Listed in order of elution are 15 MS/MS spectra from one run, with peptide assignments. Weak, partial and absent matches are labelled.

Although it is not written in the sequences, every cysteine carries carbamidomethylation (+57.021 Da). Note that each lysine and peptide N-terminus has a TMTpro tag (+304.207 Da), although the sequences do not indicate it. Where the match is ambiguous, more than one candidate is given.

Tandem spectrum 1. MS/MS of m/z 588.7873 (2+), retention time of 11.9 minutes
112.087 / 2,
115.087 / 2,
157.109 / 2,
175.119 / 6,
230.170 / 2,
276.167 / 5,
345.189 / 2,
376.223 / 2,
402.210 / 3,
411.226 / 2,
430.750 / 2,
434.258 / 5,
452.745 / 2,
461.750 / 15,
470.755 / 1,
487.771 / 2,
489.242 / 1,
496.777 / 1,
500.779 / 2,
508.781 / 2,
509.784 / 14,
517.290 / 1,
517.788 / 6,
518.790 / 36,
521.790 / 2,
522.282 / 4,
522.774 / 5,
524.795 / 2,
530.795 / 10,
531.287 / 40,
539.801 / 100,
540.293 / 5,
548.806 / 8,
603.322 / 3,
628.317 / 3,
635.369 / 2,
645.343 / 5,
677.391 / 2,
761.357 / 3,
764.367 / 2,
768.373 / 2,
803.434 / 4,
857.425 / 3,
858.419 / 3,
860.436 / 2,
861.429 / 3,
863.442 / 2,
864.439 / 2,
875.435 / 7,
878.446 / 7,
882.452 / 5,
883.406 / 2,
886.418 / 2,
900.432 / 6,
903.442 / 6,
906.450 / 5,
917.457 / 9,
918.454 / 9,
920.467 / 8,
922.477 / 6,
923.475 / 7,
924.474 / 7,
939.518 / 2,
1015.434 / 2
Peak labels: 175.12 [y1] | 276.17 [y2] | 434.26 [b1] | 677.39 [b3] | 157.11 [y1-H2O] | 345.19 [y3-H3PO4] | 402.21 [y4-H3PO4] | 645.34 [y6-H3PO4] | 803.43 [b5-H3PO4] | 883.41 [b5-H2O] | 452.75 [b6-H3PO4++] | 539.80 [precursor-H3PO4++] | 112.09 [imm R-NH3]
Assignment: ESRGS[Phospho]TR (prob. 90%) or ESRGST[Phospho]R (prob. 5%)
Calculated monoisotopic mass: 1175.5621 Da; Precursor mass error: -1.7 ppm; Intensity explained: 33%

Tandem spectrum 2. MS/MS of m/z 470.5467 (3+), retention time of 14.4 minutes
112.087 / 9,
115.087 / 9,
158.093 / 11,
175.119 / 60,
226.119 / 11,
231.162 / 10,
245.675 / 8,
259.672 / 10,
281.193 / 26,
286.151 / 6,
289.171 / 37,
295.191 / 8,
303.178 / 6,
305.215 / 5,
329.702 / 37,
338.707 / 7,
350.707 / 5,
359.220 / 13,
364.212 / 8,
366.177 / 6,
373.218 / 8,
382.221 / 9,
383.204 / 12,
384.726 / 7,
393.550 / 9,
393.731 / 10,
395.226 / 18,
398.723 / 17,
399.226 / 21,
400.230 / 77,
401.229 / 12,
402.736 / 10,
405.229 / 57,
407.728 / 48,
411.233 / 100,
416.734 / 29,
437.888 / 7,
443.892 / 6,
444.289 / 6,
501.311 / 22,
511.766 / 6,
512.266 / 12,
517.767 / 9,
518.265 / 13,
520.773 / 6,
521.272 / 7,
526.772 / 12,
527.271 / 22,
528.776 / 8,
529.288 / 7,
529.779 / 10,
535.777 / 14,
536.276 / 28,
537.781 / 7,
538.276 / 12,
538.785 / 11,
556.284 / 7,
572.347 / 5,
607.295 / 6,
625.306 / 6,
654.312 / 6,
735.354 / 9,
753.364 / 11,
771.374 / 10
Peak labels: 175.12 [y1] | 303.18 [y2] | 400.23 [y3] | 231.16 [b1++] | 259.67 [b2++] | 295.19 [b3++] | 158.09 [y1-NH3] | 286.15 [y2-NH3] | 382.22 [y3-H2O] | 383.20 [y3-NH3] | 556.28 [y5-H3PO4] | 501.31 [b2-NH3] | 572.35 [b3-NH3] | 329.70 [b4-H3PO4++] | 373.22 [b5-H3PO4++] | 437.89 [precursor-H3PO4+++] | 112.09 [imm R-NH3] | 305.22 [cleaved tag]
Assignment: RGAS[Phospho]SS[Phospho]PQR (prob. 90%)
Calculated monoisotopic mass: 1408.6186 Da; Precursor mass error: -0.2 ppm; Intensity explained: 30%

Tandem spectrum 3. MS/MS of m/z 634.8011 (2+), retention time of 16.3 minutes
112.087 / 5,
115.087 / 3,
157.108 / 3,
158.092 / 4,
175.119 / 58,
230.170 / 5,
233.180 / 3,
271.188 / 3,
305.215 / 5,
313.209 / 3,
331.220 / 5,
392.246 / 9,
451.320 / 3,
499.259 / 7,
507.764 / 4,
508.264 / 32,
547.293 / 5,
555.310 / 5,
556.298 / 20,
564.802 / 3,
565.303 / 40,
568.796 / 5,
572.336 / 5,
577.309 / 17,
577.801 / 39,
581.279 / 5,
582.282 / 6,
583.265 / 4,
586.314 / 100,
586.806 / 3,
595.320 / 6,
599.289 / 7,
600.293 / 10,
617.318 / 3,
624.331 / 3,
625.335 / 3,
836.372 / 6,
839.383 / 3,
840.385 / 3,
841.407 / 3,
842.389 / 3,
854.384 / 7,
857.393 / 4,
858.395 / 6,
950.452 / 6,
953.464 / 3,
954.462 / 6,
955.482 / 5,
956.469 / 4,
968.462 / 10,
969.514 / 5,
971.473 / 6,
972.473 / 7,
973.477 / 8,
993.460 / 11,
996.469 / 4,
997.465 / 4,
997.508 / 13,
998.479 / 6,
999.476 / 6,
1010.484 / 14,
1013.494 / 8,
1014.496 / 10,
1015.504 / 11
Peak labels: 175.12 [y1] | 331.22 [y2] | 547.29 [y4] | 392.25 [b1] | 555.31 [b2] | 157.11 [y1-H2O] | 158.09 [y1-NH3] | 313.21 [y2-H2O] | 624.33 [b3-H3PO4] | 112.09 [imm R-NH3] | 305.22 [cleaved tag]
Assignment: SYS[Phospho]SERR (prob. 80%) or SYSS[Phospho]ERR (prob. 10%)

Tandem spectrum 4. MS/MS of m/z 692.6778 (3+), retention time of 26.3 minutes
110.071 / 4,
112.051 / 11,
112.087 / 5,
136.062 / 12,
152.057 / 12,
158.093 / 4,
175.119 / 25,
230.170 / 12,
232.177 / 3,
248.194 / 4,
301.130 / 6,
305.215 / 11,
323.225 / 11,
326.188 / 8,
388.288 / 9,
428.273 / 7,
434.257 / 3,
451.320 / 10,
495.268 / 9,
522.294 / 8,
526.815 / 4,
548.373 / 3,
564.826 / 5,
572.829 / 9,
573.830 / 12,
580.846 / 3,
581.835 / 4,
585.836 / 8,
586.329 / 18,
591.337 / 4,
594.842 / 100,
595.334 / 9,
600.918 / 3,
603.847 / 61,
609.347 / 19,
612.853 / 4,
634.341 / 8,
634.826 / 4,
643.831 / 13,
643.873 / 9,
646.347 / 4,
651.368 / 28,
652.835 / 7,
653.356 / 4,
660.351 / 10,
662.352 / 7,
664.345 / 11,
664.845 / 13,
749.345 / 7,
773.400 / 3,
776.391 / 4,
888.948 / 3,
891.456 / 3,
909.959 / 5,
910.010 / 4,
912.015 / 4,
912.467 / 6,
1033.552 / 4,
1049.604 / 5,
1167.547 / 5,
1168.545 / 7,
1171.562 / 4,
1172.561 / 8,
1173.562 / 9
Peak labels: 175.12 [y1] | 428.27 [y3] | 749.35 [y6] | 434.26 [b1] | 526.82 [b4++] | 664.35 [b6++] | 158.09 [y1-NH3] | 651.37 [y6-H3PO4] | 326.19 [y6-H3PO4++] | 112.09 [imm R-NH3] | 305.22 [cleaved tag] | 664.85 [b6++ 13C]
Assignment: EAKDCDPGS[Phospho]PRR (prob. 90%)
Calculated monoisotopic mass: 2075.0116 Da; Precursor mass error: -0.0 ppm; Intensity explained: 20%

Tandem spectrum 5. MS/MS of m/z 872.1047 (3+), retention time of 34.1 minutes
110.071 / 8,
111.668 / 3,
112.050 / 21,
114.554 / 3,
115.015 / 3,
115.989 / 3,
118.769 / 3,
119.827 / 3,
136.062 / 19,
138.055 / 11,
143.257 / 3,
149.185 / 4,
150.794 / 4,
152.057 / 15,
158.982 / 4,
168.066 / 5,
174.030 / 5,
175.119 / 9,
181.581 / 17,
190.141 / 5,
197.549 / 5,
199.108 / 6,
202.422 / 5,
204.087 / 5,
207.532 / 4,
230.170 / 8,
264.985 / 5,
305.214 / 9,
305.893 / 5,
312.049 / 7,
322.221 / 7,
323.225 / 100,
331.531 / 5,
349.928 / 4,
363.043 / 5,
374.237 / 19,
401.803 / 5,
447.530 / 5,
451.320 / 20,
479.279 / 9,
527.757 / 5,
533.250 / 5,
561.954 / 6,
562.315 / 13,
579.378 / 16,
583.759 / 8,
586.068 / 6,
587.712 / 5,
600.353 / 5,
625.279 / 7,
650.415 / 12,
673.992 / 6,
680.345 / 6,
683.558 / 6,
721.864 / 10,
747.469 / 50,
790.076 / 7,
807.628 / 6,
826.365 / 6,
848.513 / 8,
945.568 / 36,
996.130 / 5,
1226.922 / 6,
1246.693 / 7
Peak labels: 451.32 [y1] | 579.38 [y2] | 650.42 [y3] | 747.47 [y4] | 374.24 [y4++] | 848.51 [y5] | 945.57 [y6] | 1246.69 [y9] | 479.28 [b2] | 583.76 [b8++] | 562.32 [b3-H3PO4] | 826.37 [b5-H2O] | 625.28 [b9-H2O++] | 721.86 [b12-H3PO4++] | 110.07 [imm H] | 305.21 [cleaved tag]
Assignment: SST[Phospho]PSHGQTTATEPTPAQK (prob. 90%) or SSTPS[Phospho]HGQTTATEPTPAQK (prob. 5%)
Calculated monoisotopic mass: 2613.2933 Da; Precursor mass error: -0.4 ppm; Intensity explained: 37%

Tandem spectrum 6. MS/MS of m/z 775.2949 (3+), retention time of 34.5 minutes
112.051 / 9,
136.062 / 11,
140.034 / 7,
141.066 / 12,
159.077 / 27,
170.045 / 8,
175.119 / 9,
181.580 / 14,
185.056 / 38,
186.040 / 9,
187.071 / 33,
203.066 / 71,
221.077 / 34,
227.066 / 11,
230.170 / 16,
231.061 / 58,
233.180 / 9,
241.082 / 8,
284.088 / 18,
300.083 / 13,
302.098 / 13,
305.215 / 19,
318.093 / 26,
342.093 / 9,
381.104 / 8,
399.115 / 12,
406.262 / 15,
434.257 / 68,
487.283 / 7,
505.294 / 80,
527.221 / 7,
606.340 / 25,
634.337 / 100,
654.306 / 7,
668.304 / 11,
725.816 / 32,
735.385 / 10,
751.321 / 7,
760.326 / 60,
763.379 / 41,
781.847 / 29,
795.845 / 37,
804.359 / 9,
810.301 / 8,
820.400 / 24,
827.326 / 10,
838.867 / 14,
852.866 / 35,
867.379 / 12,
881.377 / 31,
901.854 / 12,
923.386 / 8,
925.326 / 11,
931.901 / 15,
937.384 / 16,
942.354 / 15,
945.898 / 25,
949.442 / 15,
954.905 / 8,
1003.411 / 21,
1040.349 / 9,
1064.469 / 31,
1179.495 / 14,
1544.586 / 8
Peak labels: 221.08 [y2] | 434.26 [b1] | 505.29 [b2] | 634.34 [b3] | 763.38 [b4] | 820.40 [b5] | 949.44 [b6] | 1064.47 [b7] | 1179.50 [b8] | 668.30 [b9++] | 725.82 [b10++] | 901.85 [b13++] | 203.07 [y2-H2O] | 318.09 [y3-H2O] | 487.28 [b2-H2O] | 760.33 [b11-H3PO4++] | 795.85 [b12-H3PO4++] | 852.87 [b13-H3PO4++] | 881.38 [b14-H3PO4++] | 945.90 [b15-H3PO4++] | 1003.41 [b16-H3PO4++] | 406.26 [a1] | 606.34 [a3] | 735.39 [a4] | 159.08 [internal EG-CO] | 187.07 [internal EG] | 231.06 [internal DD] | 284.09 [internal GED-H2O] | 302.10 [internal GED] | 305.22 [cleaved tag]
Assignment: EAEEGEDDRDS[Phospho]ANGEDDS (prob. 99%)
Calculated monoisotopic mass: 2322.8570 Da; Precursor mass error: +2.5 ppm; Intensity explained: 71%

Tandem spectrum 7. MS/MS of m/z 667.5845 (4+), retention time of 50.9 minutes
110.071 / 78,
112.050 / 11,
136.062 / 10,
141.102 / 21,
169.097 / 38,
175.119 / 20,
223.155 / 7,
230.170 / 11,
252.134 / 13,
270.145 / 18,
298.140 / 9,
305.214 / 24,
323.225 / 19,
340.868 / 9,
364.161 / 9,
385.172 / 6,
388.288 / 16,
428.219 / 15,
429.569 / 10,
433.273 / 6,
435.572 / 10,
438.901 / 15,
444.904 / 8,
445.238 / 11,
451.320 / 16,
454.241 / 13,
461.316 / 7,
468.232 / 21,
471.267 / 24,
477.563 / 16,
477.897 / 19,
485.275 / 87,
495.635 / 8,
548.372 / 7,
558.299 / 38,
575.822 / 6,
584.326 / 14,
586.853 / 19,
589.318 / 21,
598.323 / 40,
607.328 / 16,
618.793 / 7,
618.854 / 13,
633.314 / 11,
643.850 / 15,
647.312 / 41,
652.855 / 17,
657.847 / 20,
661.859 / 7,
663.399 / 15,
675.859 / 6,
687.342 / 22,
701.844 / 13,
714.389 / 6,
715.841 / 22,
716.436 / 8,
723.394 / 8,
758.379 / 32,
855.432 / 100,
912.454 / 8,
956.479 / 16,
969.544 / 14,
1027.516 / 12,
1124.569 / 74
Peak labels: 175.12 [y1] | 471.27 [y4] | 558.30 [y5] | 687.34 [y6] | 758.38 [y7] | 855.43 [y8] | 428.22 [y8++] | 956.48 [y9] | 1027.52 [y10] | 1124.57 [y11] | 461.32 [b1] | 716.44 [b4] | 647.31 [b9++] | 715.84 [b10++] | 477.56 [b10+++] | 454.24 [y4-NH3] | 969.54 [b7-H3PO4] | 485.28 [b7-H3PO4++] | 598.32 [b9-H3PO4++] | 723.39 [b11-H3PO4++] | 141.10 [internal PA-CO] | 169.10 [internal PA] | 252.13 [internal PAT-H2O] | 270.15 [internal PAT] | 298.14 [internal PAE] | 364.16 [internal PEH] | 385.17 [internal PAES] | 110.07 [imm H] | 305.21 [cleaved tag] | 477.90 [b10+++ 13C]
Assignment: RPASPSS[Phospho]PEHLPATPAESPAQR (prob. 75%) or RPASPS[Phospho]SPEHLPATPAESPAQR (prob. 20%)

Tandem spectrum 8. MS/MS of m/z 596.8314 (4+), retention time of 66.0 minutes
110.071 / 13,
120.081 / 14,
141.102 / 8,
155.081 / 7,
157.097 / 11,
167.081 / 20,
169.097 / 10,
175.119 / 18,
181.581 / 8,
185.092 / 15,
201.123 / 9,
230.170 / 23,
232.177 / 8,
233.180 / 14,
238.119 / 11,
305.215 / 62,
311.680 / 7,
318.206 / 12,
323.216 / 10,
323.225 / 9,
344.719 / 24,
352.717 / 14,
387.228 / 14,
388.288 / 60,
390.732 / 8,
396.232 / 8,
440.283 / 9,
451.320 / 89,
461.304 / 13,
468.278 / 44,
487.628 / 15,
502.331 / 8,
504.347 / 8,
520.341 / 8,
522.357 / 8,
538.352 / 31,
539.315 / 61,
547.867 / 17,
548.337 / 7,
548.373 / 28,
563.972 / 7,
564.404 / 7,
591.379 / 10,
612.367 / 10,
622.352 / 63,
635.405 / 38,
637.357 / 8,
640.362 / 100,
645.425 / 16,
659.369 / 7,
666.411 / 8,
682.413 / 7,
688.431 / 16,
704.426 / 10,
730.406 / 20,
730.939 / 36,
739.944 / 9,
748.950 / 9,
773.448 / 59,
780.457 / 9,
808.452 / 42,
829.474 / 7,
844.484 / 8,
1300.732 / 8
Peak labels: 451.32 [y1] | 538.35 [y2] | 635.41 [y3] | 318.21 [y3++] | 468.28 [b1] | 539.32 [b2] | 640.36 [b3] | 808.45 [b5] | 520.34 [y2-H2O] | 704.43 [y4-H3PO4] | 352.72 [y4-H3PO4++] | 396.23 [y5-H3PO4++] | 739.94 [y9-H3PO4++] | 622.35 [b3-H2O] | 440.28 [a1] | 612.37 [a3] | 780.46 [a5] | 141.10 [internal PA-CO] | 157.10 [internal PS-CO] | 167.08 [internal PS-H2O] | 169.10 [internal PA] | 185.09 [internal PS] | 504.35 [internal AK] | 591.38 [internal SAK] | 688.43 [internal PSAK] | 305.22 [cleaved tag]
Assignment: YATPAPSAKSS[Phospho]PSK (prob. 98%)
Calculated monoisotopic mass: 2383.2970 Da; Precursor mass error: -0.2 ppm; Intensity explained: 56%

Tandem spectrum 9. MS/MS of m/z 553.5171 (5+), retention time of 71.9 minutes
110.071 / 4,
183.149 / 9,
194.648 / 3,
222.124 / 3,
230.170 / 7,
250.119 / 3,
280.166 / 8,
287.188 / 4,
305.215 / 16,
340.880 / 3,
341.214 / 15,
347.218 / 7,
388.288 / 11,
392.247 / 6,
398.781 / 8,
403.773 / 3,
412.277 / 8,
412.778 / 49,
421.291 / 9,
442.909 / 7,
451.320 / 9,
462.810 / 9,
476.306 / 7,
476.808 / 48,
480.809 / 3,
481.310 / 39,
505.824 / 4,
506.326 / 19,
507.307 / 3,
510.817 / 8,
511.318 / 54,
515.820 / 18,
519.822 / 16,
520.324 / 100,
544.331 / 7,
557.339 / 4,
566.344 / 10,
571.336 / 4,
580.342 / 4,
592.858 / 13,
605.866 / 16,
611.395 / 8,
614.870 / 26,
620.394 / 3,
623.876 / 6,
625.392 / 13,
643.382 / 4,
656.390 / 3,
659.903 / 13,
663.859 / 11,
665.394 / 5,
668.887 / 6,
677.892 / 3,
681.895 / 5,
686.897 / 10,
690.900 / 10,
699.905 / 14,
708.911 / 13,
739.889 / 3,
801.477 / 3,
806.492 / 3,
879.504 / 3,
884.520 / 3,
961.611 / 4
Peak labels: 451.32 [y1] | 961.61 [y6] | 481.31 [y6++] | 663.86 [y9++] | 442.91 [y9+++] | 392.25 [b1] | 412.78 [b2++] | 476.81 [b3++] | 520.32 [b4++] | 625.39 [b6++] | 515.82 [y7-H3PO4++] | 566.34 [y8-H3PO4++] | 614.87 [y9-H3PO4++] | 665.39 [y10-H3PO4++] | 708.91 [y11-H3PO4++] | 403.77 [b2-H2O++] | 511.32 [b4-H2O++] | 659.90 [b7-H2O++] | 305.22 [cleaved tag]
Assignment: SKQSPISTPTS[Phospho]PGSLRK (prob. 98%)
Calculated monoisotopic mass: 2762.5513 Da; Precursor mass error: -0.8 ppm; Intensity explained: 59%

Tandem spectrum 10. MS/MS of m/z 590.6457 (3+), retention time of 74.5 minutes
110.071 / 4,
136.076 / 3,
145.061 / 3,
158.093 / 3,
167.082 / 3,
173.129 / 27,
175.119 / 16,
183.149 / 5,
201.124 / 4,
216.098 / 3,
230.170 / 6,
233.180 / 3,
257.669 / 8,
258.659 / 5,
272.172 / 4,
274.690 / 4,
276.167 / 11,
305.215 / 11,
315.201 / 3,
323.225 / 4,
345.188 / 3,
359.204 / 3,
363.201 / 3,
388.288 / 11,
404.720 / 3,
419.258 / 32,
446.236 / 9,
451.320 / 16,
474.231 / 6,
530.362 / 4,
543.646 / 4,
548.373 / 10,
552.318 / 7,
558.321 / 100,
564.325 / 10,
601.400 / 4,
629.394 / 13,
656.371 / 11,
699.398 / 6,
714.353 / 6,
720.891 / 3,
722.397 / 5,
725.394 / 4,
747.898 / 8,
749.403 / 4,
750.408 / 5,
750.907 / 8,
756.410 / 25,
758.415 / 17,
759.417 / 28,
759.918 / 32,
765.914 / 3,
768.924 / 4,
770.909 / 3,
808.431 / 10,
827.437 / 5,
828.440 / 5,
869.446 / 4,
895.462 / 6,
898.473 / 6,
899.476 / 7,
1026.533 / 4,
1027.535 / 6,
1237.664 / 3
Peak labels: 175.12 [y1] | 276.17 [y2] | 419.26 [b2] | 629.39 [b4] | 158.09 [y1-NH3] | 345.19 [y3-H3PO4] | 474.23 [y4-H3PO4] | 601.40 [a4] | 305.22 [cleaved tag]
Assignment: GGPLQALTRES[Phospho]TR (prob. 70%) or GGPLQALT[Phospho]RESTR (prob. 25%)

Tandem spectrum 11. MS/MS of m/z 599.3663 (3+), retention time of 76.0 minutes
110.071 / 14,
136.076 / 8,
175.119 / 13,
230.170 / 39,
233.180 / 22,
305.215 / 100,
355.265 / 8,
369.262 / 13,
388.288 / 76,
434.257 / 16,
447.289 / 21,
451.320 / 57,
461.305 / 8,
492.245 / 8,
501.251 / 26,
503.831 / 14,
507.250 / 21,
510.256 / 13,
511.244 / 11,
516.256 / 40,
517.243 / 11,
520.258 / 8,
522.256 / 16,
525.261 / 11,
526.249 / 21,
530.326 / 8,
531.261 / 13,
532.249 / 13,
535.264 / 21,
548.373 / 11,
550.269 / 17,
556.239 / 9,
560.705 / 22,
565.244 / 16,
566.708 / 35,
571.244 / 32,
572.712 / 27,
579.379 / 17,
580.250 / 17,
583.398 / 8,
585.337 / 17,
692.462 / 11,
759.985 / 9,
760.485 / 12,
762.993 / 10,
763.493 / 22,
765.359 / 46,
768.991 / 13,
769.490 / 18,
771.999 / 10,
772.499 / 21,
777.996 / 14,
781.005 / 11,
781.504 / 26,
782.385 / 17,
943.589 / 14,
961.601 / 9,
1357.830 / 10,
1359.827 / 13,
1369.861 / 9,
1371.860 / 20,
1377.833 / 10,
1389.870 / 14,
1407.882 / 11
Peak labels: 451.32 [y1] | 579.38 [y2] | 692.46 [y3] | 369.26 [b1++] | 961.60 [y6-H3PO4] | 447.29 [b3-H3PO4++] | 503.83 [b4-H3PO4++] | 566.71 [precursor-H3PO4+++] | 305.22 [cleaved tag]
Assignment: KSS[Phospho]LLQK (prob. 70%) or KS[Phospho]SLLQK (prob. 20%)

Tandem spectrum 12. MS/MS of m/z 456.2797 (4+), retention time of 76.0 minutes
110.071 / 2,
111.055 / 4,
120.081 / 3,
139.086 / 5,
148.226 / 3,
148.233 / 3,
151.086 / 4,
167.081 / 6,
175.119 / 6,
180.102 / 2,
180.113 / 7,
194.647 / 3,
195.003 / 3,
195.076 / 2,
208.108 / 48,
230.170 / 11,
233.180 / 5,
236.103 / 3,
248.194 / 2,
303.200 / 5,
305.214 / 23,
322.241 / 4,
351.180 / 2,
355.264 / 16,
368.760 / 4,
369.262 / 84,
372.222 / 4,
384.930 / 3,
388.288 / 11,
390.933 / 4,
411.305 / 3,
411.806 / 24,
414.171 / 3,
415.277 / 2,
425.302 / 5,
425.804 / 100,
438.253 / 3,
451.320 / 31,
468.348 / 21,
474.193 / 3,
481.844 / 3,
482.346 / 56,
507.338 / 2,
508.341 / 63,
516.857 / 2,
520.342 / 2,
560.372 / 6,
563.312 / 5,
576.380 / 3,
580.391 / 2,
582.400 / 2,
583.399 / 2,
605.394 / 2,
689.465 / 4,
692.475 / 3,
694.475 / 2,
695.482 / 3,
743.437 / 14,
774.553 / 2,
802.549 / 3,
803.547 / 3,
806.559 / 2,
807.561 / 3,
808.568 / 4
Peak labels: 451.32 [y1] | 508.34 [y2] | 605.39 [y3] | 303.20 [y3++] | 369.26 [b1++] | 425.80 [b2++] | 482.35 [b3++] | 516.86 [b4-H3PO4++] | 560.37 [b5-H3PO4++] | 305.21 [cleaved tag]
Assignment: KLLS[Phospho]SPGK (prob. 80%) or KLLSS[Phospho]PGK (prob. 15%)

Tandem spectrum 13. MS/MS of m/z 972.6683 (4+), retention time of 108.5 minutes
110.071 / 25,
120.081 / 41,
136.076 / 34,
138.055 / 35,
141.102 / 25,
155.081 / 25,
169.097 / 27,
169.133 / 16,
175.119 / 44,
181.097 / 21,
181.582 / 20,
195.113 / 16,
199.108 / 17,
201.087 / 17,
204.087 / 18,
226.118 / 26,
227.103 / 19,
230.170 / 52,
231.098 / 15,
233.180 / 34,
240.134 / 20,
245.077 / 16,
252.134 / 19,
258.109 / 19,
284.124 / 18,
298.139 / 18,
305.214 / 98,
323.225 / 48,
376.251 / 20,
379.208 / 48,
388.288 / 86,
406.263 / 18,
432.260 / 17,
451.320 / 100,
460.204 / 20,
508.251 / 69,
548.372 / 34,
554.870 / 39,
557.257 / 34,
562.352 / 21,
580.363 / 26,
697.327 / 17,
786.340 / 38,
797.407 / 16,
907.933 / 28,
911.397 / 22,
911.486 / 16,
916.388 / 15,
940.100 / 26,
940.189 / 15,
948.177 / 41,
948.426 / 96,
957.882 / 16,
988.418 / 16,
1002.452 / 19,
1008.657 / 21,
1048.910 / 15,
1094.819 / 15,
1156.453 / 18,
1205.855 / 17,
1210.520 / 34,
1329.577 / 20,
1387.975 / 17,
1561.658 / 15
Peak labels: 175.12 [y1] | 379.21 [y3] | 508.25 [y4] | 786.34 [y6] | 406.26 [b1] | 797.41 [b6] | 907.93 [b14++] | 1156.45 [y10-H3PO4] | 988.42 [y16-H3PO4++] | 948.18 [precursor-H3PO4++++] | 120.08 [imm F] | 136.08 [imm Y] | 305.21 [cleaved tag] | 948.43 [precursor-H3PO4++++ 13C]
Assignment: TGYGGGFNERENVEYIEREES[Phospho]DGEYDEFGR (prob. 85%)
Calculated monoisotopic mass: 3886.6556 Da; Precursor mass error: -3.0 ppm; Intensity explained: 32%

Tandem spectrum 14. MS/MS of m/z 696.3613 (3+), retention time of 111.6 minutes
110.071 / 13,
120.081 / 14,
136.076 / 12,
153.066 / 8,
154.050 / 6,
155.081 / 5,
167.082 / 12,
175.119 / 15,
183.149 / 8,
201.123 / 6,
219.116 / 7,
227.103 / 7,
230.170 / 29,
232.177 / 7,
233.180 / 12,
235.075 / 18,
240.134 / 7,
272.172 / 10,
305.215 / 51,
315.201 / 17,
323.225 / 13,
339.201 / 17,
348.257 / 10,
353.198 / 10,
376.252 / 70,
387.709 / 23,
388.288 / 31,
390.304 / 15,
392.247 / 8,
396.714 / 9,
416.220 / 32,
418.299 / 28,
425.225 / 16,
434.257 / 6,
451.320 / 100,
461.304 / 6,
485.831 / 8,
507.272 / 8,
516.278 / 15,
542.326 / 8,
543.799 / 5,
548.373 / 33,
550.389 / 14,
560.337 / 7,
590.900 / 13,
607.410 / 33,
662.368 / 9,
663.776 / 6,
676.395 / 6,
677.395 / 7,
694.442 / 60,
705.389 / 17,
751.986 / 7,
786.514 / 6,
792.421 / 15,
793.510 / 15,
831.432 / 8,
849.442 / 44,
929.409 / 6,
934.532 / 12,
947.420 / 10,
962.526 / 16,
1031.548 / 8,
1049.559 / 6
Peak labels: 451.32 [y1] | 550.39 [y2] | 607.41 [y3] | 694.44 [y4] | 793.51 [y5] | 376.25 [b1] | 947.42 [b6] | 542.33 [b3-H3PO4] | 705.39 [b4-H3PO4] | 792.42 [b5-H3PO4] | 849.44 [b6-H3PO4] | 929.41 [b6-H2O] | 962.53 [b7-H3PO4] | 1049.56 [b8-H3PO4] | 348.26 [a1] | 201.12 [internal LS] | 235.08 [internal SM[Oxidation]] | 136.08 [imm Y] | 305.22 [cleaved tag]
Assignment: APS[Phospho]YSGLSM[Oxidation]VSGVK (prob. 80%) or APSYS[Phospho]GLSM[Oxidation]VSGVK (prob. 20%)

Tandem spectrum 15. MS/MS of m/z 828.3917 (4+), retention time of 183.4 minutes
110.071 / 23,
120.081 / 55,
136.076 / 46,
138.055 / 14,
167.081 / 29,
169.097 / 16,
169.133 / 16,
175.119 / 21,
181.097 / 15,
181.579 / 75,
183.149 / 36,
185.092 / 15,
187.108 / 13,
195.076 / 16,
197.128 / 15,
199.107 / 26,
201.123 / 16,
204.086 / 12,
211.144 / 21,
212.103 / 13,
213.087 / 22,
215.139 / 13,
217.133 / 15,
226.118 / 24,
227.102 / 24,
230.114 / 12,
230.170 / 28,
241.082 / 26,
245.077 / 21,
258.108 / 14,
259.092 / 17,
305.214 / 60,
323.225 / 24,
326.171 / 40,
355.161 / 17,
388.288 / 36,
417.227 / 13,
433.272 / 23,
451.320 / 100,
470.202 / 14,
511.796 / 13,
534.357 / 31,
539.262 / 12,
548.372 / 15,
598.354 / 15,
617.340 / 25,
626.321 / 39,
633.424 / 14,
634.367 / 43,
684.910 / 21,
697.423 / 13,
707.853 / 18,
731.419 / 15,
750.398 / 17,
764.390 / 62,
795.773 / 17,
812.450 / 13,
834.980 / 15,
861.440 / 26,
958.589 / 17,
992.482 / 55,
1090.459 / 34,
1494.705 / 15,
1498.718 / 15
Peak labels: 451.32 [y1] | 598.35 [y2] | 697.42 [y3] | 812.45 [y4] | 511.80 [y6++] | 433.27 [b1] | 1090.46 [b6] | 534.36 [y2-CH4SO] | 633.42 [y3-CH4SO] | 958.59 [y6-CH4SO] | 764.39 [b4-H3PO4] | 861.44 [b5-H3PO4] | 992.48 [b6-H3PO4] | 326.17 [internal PLD] | 120.08 [imm F] | 305.21 [cleaved tag]
Assignment: QFDS[Phospho]PMPS[Phospho]PFQGGSFTLPLDVM[Oxidation]K (prob. 75%) or QFDS[Phospho]PMPSPFQGGS[Phospho]FTLPLDVM[Oxidation]K (prob. 10%)

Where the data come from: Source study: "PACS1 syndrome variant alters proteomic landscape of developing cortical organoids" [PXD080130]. The sample was taken from Homo sapiens. Cleaved with trypsin. The instrument was Orbitrap Fusion Lumos, and the fragmentation method was HCD.